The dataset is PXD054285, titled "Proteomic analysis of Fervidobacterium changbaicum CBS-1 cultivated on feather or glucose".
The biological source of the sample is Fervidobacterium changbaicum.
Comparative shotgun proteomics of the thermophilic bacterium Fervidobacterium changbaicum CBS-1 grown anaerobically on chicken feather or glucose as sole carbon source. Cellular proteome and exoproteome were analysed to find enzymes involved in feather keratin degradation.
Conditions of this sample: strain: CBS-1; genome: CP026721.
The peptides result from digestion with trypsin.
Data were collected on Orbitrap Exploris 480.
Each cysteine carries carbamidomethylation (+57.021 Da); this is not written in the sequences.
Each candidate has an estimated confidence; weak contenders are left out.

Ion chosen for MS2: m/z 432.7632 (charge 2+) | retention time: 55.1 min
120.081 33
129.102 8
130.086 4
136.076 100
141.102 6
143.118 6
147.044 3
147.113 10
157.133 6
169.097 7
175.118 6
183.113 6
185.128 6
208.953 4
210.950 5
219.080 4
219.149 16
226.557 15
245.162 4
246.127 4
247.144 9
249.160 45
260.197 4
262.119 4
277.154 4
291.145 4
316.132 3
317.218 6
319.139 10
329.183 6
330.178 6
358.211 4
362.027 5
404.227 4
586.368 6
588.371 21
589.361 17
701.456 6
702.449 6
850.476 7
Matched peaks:
y_1 +K 147.113
y_2 +I 260.197
y_3 +G 317.218
y_6 +SAL 588.371
y_7 +L 701.456
b_2 +YL 277.154
y_1-H2O 129.102
y_1-NH3 130.086
a_2 249.160
int AL-CO 157.133
int AL 185.128
int SALG 329.183
immonium Y 136.076
Possible identities: {"YLSALGIK": "likely", "YLSAIGIK": "unlikely"}
Measured neutral mass: 863.512 Da